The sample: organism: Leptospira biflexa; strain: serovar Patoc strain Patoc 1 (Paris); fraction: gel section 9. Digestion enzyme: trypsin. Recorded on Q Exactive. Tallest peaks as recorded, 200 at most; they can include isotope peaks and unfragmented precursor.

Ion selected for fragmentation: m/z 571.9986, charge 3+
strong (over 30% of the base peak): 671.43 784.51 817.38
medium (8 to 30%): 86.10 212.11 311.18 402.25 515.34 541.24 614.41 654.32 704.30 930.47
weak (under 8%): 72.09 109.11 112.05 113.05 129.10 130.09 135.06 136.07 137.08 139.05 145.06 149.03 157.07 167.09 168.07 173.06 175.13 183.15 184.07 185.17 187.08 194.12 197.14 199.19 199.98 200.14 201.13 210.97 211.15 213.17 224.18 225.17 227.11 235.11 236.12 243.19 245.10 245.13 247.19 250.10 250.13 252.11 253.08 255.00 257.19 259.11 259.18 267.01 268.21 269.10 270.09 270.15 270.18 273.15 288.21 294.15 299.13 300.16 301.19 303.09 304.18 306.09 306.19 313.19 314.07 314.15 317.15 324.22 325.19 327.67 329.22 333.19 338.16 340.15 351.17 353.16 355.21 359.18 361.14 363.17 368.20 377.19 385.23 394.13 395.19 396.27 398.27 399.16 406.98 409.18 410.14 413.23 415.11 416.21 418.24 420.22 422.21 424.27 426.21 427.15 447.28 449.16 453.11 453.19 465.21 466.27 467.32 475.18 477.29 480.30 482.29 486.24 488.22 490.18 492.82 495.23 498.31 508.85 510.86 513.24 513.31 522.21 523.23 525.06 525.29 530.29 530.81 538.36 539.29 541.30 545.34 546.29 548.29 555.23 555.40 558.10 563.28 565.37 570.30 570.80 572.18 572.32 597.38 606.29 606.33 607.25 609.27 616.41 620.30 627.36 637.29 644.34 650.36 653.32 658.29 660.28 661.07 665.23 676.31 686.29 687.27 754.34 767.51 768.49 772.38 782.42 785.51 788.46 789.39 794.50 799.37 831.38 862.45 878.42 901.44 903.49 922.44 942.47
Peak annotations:
mz,ion
288.21,y2
402.25,y3
515.34,y4
614.41,y5
671.43,y6
784.51,y7
211.15,b2
325.19,b3
424.27,b4
539.29,b5
654.32,b6
817.38,b7
930.47,b8
385.23,y3-NH3
498.31,y4-NH3
597.38,y5-NH3
637.29,b6-NH3
799.37,b7-H2O
183.15,a2
396.27,a4
789.39,a7
185.17,int VI-CO
212.11,int PN
213.17,int VI
270.18,int LGV
311.18,int PNV
394.13,int DDY
541.24,int PNVDD
704.30,int PNVDDY
86.10,imm. L/I
785.51,y7 M+1
Matches:
#1 IPNVDDYILGVINLR [99%]
Calculated mass: 1712.9461 Da; Precursor error: +16.2 ppm; Explained intensity: 53%; Bond coverage: 12 of 14; Observed mass: 1712.974 Da; Order not fixed by the main ion series: I1-P2, L14-R15